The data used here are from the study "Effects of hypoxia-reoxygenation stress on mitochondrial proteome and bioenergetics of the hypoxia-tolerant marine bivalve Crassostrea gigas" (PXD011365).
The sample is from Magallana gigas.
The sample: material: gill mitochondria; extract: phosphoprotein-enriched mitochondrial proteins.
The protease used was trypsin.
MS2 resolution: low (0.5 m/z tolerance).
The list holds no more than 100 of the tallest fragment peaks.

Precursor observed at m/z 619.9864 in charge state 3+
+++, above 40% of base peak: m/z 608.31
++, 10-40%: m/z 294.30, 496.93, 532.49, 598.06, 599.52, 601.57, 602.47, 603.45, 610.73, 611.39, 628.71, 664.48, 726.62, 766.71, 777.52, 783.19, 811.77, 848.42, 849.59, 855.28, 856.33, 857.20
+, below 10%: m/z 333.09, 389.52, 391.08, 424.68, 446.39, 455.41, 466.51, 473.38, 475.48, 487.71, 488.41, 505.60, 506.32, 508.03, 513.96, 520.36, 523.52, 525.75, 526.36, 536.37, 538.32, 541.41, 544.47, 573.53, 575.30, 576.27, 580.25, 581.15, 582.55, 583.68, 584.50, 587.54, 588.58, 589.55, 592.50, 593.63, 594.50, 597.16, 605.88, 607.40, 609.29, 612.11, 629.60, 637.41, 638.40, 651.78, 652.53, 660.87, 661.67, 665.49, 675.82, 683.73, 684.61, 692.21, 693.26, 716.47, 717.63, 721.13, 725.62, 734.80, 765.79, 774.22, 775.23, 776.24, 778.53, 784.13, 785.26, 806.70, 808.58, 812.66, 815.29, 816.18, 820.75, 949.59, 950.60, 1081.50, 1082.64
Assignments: 294.30 -> y2 | 536.37 -> y4 | 664.48 -> y5 | 777.52 -> y6 | 848.42 -> y7 | 949.59 -> y8 | 611.39 -> y11^2 | 538.32 -> b5 | 637.41 -> b6 | 808.58 -> b8 | 455.41 -> b9^2 | 1081.50 -> b11 | 598.06 -> b12^2 | 726.62 -> b14^2 | 783.19 -> b15^2 | 602.47 -> y11-H2O^2 | 496.93 -> b10-H2O^2 | 532.49 -> b11-H2O^2 | 638.40 -> b6 M+1 | 665.49 -> y5 M+1 | 778.53 -> y6 M+1 | 849.59 -> y7 M+1 | 950.60 -> y8 M+1 | 1082.64 -> b11 M+1
Best match: MSATFVGNTTAIQELFK
Estimated probability: 99%
Alternative assignments: none
Precursor mass error: +1.7 ppm | Explained intensity: 35% | Bonds covered: 10 of 16 | Observed mass: 1856.937 Da